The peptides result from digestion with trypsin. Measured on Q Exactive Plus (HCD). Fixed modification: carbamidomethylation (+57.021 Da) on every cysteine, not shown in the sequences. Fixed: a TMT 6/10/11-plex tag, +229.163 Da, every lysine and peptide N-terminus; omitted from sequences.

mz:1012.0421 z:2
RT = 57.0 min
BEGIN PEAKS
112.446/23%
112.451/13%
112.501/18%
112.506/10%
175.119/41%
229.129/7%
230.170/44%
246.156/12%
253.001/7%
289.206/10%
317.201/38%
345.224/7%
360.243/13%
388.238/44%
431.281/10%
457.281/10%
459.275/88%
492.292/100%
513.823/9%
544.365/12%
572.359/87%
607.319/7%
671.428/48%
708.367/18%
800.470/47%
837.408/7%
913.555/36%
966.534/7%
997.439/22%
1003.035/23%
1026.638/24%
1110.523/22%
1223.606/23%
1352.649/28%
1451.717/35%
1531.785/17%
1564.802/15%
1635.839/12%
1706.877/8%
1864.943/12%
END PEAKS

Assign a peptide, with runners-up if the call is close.
SAAIVELLCETDFVAR
Est. probability: 0.99

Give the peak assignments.
175.119 y1
229.129 y2-NH3
230.170 cleaved tag
246.156 y2
289.206 a1
317.201 b1
345.224 y3
360.243 a2
388.238 b2
431.281 a3
459.275 b3
492.292 y4
544.365 a4
572.359 b4
607.319 y5
671.428 b5
708.367 y6
800.470 b6
837.408 y7
913.555 b7
997.439 y8
1003.035 prec-H2O++
1026.638 b8
1110.523 y9
1223.606 y10
1352.649 y11
1451.717 y12
1531.785 b12
1564.802 y13
1635.839 y14
1706.877 y15

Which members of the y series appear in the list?
y1, y2, y3, y4, y5, y6, y7, y8, y9, y10, y11, y12, y13, y14 and y15.

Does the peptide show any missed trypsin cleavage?
No, none.